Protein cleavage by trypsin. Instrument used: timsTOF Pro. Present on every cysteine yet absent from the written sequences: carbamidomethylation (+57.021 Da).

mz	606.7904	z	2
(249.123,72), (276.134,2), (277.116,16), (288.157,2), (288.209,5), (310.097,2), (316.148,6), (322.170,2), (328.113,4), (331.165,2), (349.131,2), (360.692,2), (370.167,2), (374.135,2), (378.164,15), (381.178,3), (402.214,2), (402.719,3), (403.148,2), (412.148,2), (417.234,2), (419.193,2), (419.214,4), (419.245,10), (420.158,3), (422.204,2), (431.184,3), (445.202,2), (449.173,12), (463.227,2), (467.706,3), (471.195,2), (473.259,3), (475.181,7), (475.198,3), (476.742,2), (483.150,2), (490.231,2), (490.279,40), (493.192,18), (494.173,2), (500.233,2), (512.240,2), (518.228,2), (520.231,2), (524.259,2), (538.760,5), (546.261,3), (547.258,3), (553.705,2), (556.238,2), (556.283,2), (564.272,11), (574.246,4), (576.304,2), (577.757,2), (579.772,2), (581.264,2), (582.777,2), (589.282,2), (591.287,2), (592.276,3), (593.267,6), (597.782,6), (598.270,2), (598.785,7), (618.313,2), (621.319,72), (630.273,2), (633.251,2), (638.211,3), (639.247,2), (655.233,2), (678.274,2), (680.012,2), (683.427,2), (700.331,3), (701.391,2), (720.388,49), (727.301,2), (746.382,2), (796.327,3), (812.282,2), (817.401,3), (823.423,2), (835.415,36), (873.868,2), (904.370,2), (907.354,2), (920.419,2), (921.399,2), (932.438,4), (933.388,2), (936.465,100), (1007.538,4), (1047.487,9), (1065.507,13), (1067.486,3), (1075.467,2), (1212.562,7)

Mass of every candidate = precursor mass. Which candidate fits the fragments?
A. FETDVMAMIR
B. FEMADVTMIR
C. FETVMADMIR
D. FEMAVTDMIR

Final answer: A, FETDVMAMIR. For the b and y ions, the match counts are 11 for A, 4 for B, 6 for C and 4 for D.

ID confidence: very strong
Annotated peaks: 249.123 = a2, 277.116 = b2, 316.148 = TDV internal, 360.692 = y6 2+, 378.164 = b3, 402.214 = y3-NH3, 419.245 = y3, 473.259 = y4-NH3, 475.181 = b4-H2O, 490.279 = y4, 493.192 = b4, 574.246 = b5-H2O, 597.782 = precursor-H2O 2+, 598.270 = precursor-NH3 2+, 621.319 = y5, 720.388 = y6, 817.401 = y7-H2O, 835.415 = y7, 907.354 = b8-H2O, 936.465 = y8, 1047.487 = y9-H2O, 1065.507 = y9